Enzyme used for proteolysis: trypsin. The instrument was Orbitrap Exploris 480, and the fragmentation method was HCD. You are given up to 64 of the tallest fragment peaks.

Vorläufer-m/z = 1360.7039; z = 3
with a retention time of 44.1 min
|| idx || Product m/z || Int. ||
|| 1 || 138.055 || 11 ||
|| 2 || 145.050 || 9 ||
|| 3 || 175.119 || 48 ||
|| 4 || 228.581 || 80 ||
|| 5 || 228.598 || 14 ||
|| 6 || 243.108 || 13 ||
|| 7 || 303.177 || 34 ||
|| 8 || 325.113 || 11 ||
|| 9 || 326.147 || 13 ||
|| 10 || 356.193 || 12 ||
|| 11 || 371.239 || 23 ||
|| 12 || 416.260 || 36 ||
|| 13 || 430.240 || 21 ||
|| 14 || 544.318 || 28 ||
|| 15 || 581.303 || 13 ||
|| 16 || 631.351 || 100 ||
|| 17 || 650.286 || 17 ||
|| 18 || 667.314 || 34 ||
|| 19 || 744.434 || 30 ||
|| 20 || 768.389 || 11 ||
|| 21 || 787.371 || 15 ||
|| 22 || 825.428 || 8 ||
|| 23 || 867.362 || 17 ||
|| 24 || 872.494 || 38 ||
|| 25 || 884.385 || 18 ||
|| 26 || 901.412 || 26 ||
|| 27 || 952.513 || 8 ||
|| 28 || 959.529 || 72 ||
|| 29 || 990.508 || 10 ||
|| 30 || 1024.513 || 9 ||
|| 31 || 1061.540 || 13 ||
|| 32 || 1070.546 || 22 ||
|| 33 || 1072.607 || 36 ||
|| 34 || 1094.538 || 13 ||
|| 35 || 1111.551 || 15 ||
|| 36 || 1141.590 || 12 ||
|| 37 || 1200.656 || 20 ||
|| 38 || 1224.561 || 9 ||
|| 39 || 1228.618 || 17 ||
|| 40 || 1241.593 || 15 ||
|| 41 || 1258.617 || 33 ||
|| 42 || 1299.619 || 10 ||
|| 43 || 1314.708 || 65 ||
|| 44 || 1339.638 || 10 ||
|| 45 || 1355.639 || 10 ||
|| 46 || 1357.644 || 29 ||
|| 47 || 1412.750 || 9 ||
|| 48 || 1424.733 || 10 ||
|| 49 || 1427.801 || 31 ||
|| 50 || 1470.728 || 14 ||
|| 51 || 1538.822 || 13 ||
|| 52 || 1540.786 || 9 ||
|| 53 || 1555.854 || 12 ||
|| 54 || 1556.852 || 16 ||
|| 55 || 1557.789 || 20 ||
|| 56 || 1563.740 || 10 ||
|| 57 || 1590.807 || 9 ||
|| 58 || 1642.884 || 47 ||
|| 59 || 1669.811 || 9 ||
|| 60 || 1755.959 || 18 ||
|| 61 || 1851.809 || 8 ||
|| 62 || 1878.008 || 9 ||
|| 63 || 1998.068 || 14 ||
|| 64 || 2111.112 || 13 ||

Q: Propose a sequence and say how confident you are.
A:
1. YAPNNGGLNPLFGPQQVAMLNQLSQLNQLSQISQLQR (prob. 99%)

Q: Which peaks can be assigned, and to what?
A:
175.119	y(1)+
243.108	internal NQ
303.177	y(2)+
326.147	internal PNN
356.193	internal QQV
416.260	y(3)+
544.318	y(4)+
631.351	y(5)+
744.434	y(6)+
787.371	b(8)+
872.494	y(7)+
884.385	b(9)-NH3+
901.412	b(9)+
959.529	y(8)+
1072.607	y(9)+
1111.551	b(11)+
1200.656	y(10)+
1241.593	b(12)-NH3+
1258.617	b(12)+
1314.708	y(11)+
1427.801	y(12)+
1538.822	y(13)-NH3+
1555.854	y(13)+
1556.852	y(13)+ isotope
1642.884	y(14)+
1755.959	y(15)+
1998.068	y(17)+

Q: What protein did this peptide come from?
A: Trinucleotide repeat-containing gene 6A protein (TNRC6A, Q8NDV7), residues 1382 to 1418.